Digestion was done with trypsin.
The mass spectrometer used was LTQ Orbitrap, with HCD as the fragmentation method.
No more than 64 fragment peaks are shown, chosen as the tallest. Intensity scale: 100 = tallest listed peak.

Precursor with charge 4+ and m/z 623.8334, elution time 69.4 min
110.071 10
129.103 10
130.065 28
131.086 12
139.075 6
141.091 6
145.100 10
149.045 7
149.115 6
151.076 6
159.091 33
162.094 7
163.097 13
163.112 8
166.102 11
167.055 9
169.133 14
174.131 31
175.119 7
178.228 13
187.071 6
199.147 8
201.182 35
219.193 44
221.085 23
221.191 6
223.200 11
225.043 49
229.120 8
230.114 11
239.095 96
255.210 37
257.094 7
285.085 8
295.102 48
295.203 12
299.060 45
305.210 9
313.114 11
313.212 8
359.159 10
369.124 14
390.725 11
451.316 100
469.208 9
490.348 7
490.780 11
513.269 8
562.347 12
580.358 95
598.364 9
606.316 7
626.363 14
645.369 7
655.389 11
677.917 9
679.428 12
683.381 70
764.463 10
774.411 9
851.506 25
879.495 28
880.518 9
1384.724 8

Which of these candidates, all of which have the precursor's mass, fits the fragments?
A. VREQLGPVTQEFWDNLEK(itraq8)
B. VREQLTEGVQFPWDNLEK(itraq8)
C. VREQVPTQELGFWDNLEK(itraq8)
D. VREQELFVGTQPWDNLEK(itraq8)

VREQLGPVTQEFWDNLEK(itraq8), candidate A. A count of matched b and y ions gives 9 for A, 5 for B, 4 for C and 4 for D.

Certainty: near certain, 99%
Peaks accounted for:
- y1, 451.316
- y2, 580.358
- b4, 513.269
- b5, 626.363
- b6, 683.381
- b7++, 390.725
- b8, 879.495
- b9++, 490.780
- b12, 1384.724
- y2-H2O, 562.347
- a5, 598.364
- a6, 655.389
- a8, 851.506
- W immonium, 159.091
- tag ion, 305.210